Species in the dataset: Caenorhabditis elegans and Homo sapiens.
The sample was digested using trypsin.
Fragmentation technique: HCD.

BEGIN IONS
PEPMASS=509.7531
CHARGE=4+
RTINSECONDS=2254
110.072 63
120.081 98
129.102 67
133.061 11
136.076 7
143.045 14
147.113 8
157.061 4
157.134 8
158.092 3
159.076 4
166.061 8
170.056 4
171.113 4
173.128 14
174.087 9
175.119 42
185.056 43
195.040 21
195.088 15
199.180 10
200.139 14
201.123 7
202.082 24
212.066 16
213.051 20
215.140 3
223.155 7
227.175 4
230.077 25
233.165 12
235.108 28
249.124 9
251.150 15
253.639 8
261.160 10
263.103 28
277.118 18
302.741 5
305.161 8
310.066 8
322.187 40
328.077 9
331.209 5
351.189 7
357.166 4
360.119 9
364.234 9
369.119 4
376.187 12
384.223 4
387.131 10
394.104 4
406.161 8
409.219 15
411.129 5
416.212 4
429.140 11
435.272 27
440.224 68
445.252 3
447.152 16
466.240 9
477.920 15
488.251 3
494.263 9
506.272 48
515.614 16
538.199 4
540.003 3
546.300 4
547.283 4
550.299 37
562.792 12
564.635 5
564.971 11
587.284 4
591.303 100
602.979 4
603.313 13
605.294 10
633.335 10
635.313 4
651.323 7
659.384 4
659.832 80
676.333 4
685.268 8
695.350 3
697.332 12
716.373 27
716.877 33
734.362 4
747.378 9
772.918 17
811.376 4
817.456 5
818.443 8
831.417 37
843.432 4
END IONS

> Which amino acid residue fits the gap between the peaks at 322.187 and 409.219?
That is a gap of 87.032, so it matches serine (S) (residue mass 87.032).

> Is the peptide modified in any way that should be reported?
No, there is none to report.

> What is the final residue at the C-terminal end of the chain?
Arginine [R].

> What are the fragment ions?
591.303 is y10^2 | 120.081 is F immonium | 659.832 is y11^2 | 440.224 is y11^3 | 110.072 is H immonium | 506.272 is y4 | 175.119 is y1 | 322.187 is y2 | 831.417 is y7 | 716.877 is y12^2 13C | 235.108 is SF internal | 263.103 is DF internal | 716.373 is y12^2 | 230.077 is b2 | 202.082 is a2 | 213.051 is b2-NH3 | 772.918 is y13^2 | 515.614 is y13^3 | 212.066 is b2-H2O | 409.219 is y3 | 477.920 is y12^3 | 195.088 is HG internal | 251.150 is LH internal | 562.792 is y9^2 | 233.165 is FL-CO internal | 376.187 is DFL internal | 199.180 is LL-CO internal | 261.160 is FL internal | 328.077 is b3-NH3 | 494.263 is y8^2 | 364.234 is LLH internal | 253.639 is y4^2 | 305.161 is y2-NH3 | 351.189 is GHR internal | 651.323 is y11-NH3^2 | 223.155 is LH-CO internal | 564.635 is y14^3 | 416.212 is y7^2 | 602.979 is y15^3 | 227.175 is LL internal | 734.362 is y6 | 488.251 is HGHR internal | 158.092 is y1-NH3

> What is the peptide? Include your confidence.
DNDFLLHGHRPPMPSFR, very high, 99%
Likely also present: AKFEELNM[Oxidation]DLFR/3 at m/z 510.25, with 200.139 is b2 | 435.272 is y3 | 550.299 is y4 | 605.294 is b5 | 697.332 is y5 | 811.376 is y6